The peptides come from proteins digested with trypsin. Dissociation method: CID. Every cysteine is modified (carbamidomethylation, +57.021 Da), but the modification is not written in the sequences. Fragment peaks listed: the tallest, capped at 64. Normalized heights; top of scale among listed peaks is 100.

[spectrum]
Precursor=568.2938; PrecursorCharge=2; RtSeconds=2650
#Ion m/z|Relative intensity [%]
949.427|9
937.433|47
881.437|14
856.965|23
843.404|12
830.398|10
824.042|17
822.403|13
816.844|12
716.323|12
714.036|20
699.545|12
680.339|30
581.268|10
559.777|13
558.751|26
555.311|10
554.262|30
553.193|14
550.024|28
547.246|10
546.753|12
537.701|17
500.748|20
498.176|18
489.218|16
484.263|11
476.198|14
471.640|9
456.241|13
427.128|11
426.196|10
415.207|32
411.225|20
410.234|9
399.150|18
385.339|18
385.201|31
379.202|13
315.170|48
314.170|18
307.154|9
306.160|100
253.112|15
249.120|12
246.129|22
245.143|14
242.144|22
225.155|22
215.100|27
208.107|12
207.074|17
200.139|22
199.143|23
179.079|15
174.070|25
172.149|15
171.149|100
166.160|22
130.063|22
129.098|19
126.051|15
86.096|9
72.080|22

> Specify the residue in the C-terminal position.
Arginine [R].

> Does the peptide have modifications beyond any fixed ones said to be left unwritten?
Nope.

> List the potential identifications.
VVDAAVSDFGR, confident

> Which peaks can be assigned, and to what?
ion	m/z
y3	379.202
y5	581.268
y6	680.339
y8	822.403
y9	937.433
b2	199.143
b3	314.170
b4	385.201
b5	456.241
b6	555.311
a2	171.149
precursor-NH3(2+)	559.777
immonium V	72.080

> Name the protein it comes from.
Glucose 1-dehydrogenase (ywfD1, I3R7E8), residues 72 to 82.

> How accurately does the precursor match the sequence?
The error is +5.4 ppm, given a calculated m/z of 568.2907.

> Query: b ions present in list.
b2, b3, b4, b5 and b6.

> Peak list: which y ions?
y3, y5, y6, y8 and y9.